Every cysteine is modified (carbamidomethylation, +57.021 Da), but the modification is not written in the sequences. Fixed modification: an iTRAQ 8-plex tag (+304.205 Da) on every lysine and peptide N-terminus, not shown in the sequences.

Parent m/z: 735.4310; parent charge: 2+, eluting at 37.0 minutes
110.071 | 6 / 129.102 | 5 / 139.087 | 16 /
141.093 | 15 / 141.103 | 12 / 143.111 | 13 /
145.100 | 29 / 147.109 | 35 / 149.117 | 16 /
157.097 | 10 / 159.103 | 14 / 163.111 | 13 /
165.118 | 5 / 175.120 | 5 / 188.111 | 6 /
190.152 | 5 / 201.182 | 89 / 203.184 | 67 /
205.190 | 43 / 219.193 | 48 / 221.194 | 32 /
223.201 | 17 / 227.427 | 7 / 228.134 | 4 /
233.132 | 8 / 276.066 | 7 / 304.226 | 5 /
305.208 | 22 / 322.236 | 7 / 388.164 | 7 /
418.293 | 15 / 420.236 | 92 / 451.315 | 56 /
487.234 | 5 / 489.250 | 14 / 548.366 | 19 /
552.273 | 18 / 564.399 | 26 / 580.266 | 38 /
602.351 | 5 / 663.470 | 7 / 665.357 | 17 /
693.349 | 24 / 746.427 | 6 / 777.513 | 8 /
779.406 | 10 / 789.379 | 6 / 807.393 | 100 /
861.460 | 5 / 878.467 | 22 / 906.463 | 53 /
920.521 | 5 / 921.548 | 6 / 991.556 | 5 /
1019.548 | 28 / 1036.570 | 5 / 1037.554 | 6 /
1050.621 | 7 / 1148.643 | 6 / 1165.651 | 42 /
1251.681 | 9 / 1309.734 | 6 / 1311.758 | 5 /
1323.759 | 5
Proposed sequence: DCLNVLK
ID confidence: 99%
Next best: -
Mods: only the fixed ones; Matched intensity: 43%; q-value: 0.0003; Precursor neutral mass: 1468.847 Da
Labelled peaks: 305.208 intact tag, 388.164 CLN internal, 420.236 b1, 451.315 y1, 552.273 a2, 564.399 y2, 580.266 b2, 663.470 y3, 665.357 a3, 693.349 b3, 777.513 y4, 789.379 b4-H2O, 807.393 b4, 878.467 a5, 906.463 b5, 1019.548 b6, 1050.621 y6

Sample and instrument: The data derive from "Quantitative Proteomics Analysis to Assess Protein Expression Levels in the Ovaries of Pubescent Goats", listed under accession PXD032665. The biological material was derived from Capra hircus. The sample: strain: Anhui white goat; material: ovary; itraq mix: prepubertal and pubertal ovaries. The protease used was trypsin. Run on Q Exactive HF.